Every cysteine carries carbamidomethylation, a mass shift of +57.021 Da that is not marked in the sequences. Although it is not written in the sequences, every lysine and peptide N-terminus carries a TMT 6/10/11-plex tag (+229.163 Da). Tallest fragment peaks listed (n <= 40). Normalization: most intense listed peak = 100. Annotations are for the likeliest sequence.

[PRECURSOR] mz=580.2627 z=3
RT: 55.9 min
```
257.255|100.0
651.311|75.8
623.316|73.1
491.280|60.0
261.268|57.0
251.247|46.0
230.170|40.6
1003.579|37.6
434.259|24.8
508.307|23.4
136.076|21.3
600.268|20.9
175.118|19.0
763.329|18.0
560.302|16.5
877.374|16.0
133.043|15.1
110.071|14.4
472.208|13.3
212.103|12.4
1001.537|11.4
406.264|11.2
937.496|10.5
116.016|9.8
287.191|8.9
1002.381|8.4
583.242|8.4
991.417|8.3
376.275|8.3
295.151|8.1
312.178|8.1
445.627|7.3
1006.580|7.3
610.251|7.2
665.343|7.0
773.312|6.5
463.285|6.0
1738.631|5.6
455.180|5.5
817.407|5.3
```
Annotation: 175.118: y1, 312.178: y2, 472.208: y3, 600.268: y4, 763.329: y5, 877.374: y6, 991.417: y7, 287.191: b1, 434.259: b2, 491.280: b3, 651.311: b4, 295.151: y2-NH3, 455.180: y3-NH3, 583.242: y4-NH3, 406.264: a2, 463.285: a3, 623.316: a4, 212.103: PN internal, 110.071: imm(H), 133.043: imm(C(cam)), 136.076: imm(Y), 230.170: whole tag
Call: GFGCPNNYQCHR (confident, 99%)
PTMs: only the fixed ones
Precursor mass error: -0.2 ppm
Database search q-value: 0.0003
Source protein: Defensin MGD-1 (FH3, P80571)
Organism: Mytilus galloprovincialis

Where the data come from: Organism(s): Mytilus galloprovincialis. The peptides result from digestion with trypsin. Instrument for these spectra: LTQ Orbitrap Elite.